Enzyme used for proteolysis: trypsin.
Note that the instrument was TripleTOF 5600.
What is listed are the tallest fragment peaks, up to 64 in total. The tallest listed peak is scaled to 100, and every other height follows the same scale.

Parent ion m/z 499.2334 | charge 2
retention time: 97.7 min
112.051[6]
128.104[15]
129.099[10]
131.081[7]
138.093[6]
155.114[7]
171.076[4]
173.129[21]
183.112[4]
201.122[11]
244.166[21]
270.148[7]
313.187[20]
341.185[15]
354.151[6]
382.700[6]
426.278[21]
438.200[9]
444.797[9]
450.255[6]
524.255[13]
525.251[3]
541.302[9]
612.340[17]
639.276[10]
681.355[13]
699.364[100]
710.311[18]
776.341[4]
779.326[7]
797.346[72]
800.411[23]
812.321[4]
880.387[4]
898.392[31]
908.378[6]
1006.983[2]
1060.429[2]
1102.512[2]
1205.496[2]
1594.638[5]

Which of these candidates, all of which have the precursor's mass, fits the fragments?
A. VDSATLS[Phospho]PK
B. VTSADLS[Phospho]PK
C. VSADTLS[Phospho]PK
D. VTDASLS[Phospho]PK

VTSADLS[Phospho]PK, labeled B. Matched b and y ions stand at 3 for A, 7 for B, 3 for C and 5 for D.

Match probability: 99%
Fragment assignments: y2 = 244.166, y4 = 524.255, y5 = 639.276, y6 = 710.311, y7 = 797.346, y8 = 898.392, b2 = 201.122, y3-H3PO4 = 313.187, y4-H3PO4 = 426.278, y5-H3PO4 = 541.302, y6-H3PO4 = 612.340, y7-H3PO4 = 699.364, y7-H2O = 779.326, y8-H3PO4 = 800.411, y8-H2O = 880.387, b2-H2O = 183.112, b3-H2O = 270.148, b4-H2O = 341.185, a2 = 173.129